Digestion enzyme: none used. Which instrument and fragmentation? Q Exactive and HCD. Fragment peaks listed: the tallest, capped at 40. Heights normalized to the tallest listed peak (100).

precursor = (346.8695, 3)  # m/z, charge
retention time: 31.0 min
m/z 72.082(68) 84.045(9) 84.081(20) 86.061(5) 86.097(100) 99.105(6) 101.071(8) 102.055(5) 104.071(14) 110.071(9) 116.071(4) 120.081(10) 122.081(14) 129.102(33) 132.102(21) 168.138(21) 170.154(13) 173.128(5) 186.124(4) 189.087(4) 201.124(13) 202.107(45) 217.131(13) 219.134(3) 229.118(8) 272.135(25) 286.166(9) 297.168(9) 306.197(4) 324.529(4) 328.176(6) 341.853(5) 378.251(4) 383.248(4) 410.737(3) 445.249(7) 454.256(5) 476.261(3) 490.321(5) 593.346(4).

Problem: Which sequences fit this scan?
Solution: VEKHVVQSI
Match confidence: firm, 99%
Could also be: nothing close

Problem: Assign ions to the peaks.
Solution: 86.10 imm L/I; 72.08 imm V; 132.10 y1; 84.08 imm K-NH3; 201.12 a2; 84.05 imm E-H2O; 110.07 imm H; 101.07 imm Q; 229.12 b2; 445.25 b8-H2O²⁺; 102.06 imm E; 454.26 b8²⁺; 593.35 b5; 219.13 y2; 410.74 b7²⁺; 476.26 b4-H2O

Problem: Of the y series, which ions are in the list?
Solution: y1 and y2.

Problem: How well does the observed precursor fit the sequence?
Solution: The deviation from the calculated m/z of 346.8696 is -0.3 ppm.

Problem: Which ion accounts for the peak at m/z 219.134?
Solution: The m/z 219.134 peak is y2, meaning the last 2 residues (SI), charge 1+.